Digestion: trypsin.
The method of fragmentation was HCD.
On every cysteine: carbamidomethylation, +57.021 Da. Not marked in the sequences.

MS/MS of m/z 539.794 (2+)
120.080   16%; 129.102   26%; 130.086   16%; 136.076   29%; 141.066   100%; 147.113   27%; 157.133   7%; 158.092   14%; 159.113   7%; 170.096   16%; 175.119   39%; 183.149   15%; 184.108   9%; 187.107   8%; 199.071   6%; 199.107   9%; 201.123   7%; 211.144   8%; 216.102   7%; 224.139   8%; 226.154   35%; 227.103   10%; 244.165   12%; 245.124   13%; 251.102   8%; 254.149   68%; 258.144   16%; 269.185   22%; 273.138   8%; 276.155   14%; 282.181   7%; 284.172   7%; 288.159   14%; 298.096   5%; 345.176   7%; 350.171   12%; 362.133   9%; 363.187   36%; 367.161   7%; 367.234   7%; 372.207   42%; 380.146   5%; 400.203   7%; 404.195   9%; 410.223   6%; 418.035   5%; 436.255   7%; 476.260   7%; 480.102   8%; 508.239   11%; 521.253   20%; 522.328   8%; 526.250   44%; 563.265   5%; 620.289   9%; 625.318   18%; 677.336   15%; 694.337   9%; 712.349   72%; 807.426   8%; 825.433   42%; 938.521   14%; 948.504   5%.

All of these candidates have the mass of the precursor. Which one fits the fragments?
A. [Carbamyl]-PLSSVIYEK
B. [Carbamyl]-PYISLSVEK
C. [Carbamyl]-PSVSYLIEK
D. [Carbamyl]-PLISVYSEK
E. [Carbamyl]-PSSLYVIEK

It's D: [Carbamyl]-PLISVYSEK. b and y ions matched: 6 for A, 4 for B, 4 for C, 11 for D and 4 for E.

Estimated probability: 99%
Marked peaks: 129.102 [y1-H2O]; 130.086 [y1-NH3]; 136.076 [imm Y]; 141.066 [b1]; 147.113 [y1]; 159.113 [internal-SV-CO]; 187.107 [internal-SV]; 201.123 [internal-IS]; 226.154 [a2]; 251.102 [internal-YS]; 254.149 [b2]; 258.144 [y2-H2O]; 276.155 [y2]; 345.176 [y3-H2O]; 350.171 [internal-SVY]; 362.133 [internal-YSE-H2O]; 363.187 [y3]; 367.234 [b3]; 380.146 [internal-YSE]; 436.255 [b4-H2O]; 508.239 [y4-H2O]; 526.250 [y4]; 625.318 [y5]; 694.337 [y6-H2O]; 712.349 [y6]; 807.426 [y7-H2O]; 825.433 [y7]; 938.521 [y8]